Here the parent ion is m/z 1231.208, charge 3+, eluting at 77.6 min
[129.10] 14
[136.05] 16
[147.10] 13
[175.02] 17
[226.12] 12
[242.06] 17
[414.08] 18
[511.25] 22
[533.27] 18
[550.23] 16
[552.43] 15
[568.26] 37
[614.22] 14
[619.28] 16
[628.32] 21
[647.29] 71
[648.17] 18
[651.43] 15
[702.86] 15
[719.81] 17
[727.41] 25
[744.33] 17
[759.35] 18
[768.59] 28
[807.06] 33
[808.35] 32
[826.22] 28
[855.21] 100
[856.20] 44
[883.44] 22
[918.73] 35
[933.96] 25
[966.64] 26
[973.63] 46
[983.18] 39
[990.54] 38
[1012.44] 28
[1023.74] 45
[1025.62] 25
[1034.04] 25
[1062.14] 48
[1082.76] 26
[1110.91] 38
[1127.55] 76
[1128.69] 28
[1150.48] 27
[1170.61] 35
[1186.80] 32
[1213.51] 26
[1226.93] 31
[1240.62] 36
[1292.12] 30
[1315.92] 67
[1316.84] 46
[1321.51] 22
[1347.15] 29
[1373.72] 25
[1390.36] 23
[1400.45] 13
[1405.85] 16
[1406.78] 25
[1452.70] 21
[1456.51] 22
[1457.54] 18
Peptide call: SSSDRNPPLS(+79.97)PQSSIDSELSASELDEDSIGSNYK [65%] or SSSDRNPPLSPQSS(+79.97)IDSELSASELDEDSIGSNYK [10%] or SSSDRNPPLSPQS(+79.97)SIDSELSASELDEDSIGSNYK [10%] or SSSDRNPPLSPQSSIDS(+79.97)ELSASELDEDSIGSNYK [10%]
Localization is not certain.
Taxon: Mus musculus
Interpreted peaks (best match): y4 at 511.25, y5 at 568.26, y8 at 883.44, y9 at 1012.44, y10 at 1127.55, y11 at 1240.62, b2 at 175.02, b5 at 533.27, b6 at 647.29, b7 at 744.33, b17^2 at 918.73, b18^2 at 983.18, b23^2 at 1226.93, y1-18 at 129.10, y5-18 at 550.23, b7-17 at 727.41, b16-98^2 at 826.22, b18-98^2 at 933.96, b19-98^2 at 990.54, b20-98^2 at 1034.04, a6 at 619.28, y1 or a2 at 147.10, b15-98^2 or y7 at 768.59, y15^2 or b15-18^2 at 808.35, immonium Y at 136.05, b6 isotope at 648.17, y10 isotope at 1128.69

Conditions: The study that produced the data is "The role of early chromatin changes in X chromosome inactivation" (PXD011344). The biological material was derived from Mus musculus. Recorded for this sample: strain: TX1072 female embryonic stem cell line or derived clone; material: embryonic stem cell nuclear extract; extract: anti-FLAG immunoprecipitation, on-bead digest. Digested with trypsin. Fragment spectra were generated by HCD and measured on Orbitrap Fusion. Fragments were measured at unit resolution, so match them within 0.5 m/z.